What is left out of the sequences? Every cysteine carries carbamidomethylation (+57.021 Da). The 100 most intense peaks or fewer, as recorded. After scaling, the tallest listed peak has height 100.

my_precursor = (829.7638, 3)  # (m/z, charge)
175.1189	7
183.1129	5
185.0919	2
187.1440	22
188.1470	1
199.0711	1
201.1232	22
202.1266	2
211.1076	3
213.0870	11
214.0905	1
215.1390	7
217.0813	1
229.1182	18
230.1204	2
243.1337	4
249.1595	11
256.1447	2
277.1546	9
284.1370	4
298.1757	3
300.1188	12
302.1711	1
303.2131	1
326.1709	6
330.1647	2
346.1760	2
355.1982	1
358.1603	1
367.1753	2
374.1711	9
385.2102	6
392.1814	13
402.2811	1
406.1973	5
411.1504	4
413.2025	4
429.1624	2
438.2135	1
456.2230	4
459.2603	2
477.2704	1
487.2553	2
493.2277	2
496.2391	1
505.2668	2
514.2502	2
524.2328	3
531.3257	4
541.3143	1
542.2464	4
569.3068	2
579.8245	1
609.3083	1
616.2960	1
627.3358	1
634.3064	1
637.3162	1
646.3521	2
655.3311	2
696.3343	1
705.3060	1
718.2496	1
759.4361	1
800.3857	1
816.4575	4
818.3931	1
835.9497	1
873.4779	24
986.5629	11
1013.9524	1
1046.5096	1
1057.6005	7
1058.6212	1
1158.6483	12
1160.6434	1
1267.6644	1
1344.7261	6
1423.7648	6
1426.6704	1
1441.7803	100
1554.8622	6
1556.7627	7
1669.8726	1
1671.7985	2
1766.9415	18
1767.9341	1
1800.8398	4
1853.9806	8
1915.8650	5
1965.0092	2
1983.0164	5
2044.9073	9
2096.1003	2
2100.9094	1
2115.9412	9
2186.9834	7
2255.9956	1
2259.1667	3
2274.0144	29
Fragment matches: 1441.7803 [y13], 873.4779 [y8], 201.1232 [a2], 229.1182 [b2], 1766.9415 [y16], 392.1814 [b3], 1158.6483 [y11], 300.1188 [internal SPD], 213.0870 [internal PD], 249.1595 [internal YL-CO], 986.5629 [y9], 374.1711 [b3-H2O], 277.1546 [internal YL], 1853.9806 [y17], 215.1390 [internal LE-CO], 175.1189 [y1], 1057.6005 [y10], 1554.8622 [y14], 326.1709 [internal PDI], 1344.7261 [y12], 1423.7648 [y13-H2O], 1983.0164 [y18], 406.1973 [internal YLE], 413.2025 [internal SPDI], 816.4575 [y7], 284.1370 [internal PW], 456.2230 [internal PWTA], 243.1337 [internal LE], 531.3257 [y4], 211.1076 [b2-H2O], 2259.1667 [y20], 2096.1003 [y19], 256.1447 [internal PW-CO], 505.2668 [b4], 487.2553 [b4-H2O], 429.1624 [internal ESPD], 569.3068 [internal PWTAI], 330.1647 [internal LES], 646.3521 [y5], 185.0919 [internal SP], 1965.0092 [y18-H2O], 230.1204 [b2 13C], 493.2277 [internal YLES], 202.1266 [a2 13C], 217.0813 [internal ES], 402.2811 [y3], 818.3931 [b7], 477.2704 [a4], 759.4361 [y6], 303.2131 [y2], 616.2960 [b5-H2O], 199.0711 [internal ES-H2O], 358.1603 [internal LDE], 634.3064 [b5], 1046.5096 [b9], 1767.9341 [y16 13C], 214.0905 [internal PD 13C], 579.8245 [y11++], 800.3857 [b7-H2O]
Sequences that fit:
* EVYLESPDIPWTAIGGLDEVKR | almost certain, 99%
Modifications: none
Share of listed intensity explained: 74%
Cleavages seen: 20 of 21
From protein: AAA family ATPase, CDC48 subfamily protein (cdc48-6, A0A060HU21)
Protein positions: 439-460
Organism: Nitrososphaera viennensis
Precursor neutral mass: 2486.270 Da

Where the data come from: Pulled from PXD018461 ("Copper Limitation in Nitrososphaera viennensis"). The material is from Nitrososphaera viennensis EN76. Biomass filtered, bead-beating lysis, TRIzol protein extraction, methanol/acetone wash, in-solution Lys-C/trypsin digestion, desalting; 0.5 µg peptides on EASY-Spray C18, label-free DDA HCD on Q Exactive Plus. Conditions of this sample: strain: EN76; material: cells; treatment: copper limitation (TETA chelator); time: 13 days; extract: TRIzol protein extract. Proteins were digested with trypsin. For these measurements the instrument was Q Exactive Plus. Note that fragments of known charge are reported as if singly charged.